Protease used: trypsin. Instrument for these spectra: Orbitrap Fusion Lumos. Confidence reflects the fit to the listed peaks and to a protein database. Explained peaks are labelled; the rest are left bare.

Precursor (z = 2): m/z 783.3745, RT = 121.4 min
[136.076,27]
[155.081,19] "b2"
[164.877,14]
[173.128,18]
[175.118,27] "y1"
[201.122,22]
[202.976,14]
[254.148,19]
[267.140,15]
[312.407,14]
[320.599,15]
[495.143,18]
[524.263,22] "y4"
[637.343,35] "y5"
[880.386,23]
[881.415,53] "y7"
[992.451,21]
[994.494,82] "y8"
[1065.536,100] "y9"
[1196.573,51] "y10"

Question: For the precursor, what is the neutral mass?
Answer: That works out to 1564.734 Da: (m/z − 1.00728) × 2.

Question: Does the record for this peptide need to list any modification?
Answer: Modifications to report: none.

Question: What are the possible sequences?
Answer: GPSQMALEDLAMFR 0.99

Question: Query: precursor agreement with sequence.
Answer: The error is -2.1 ppm relative to the theoretical m/z of 783.3762.

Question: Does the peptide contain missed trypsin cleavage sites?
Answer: There are none.

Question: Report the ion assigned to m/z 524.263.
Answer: The ion at m/z 524.263 is y4, corresponding to the last 4 residues (AMFR), charge 1+.

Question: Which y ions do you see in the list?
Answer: y1, y4, y5, y7, y8, y9 and y10.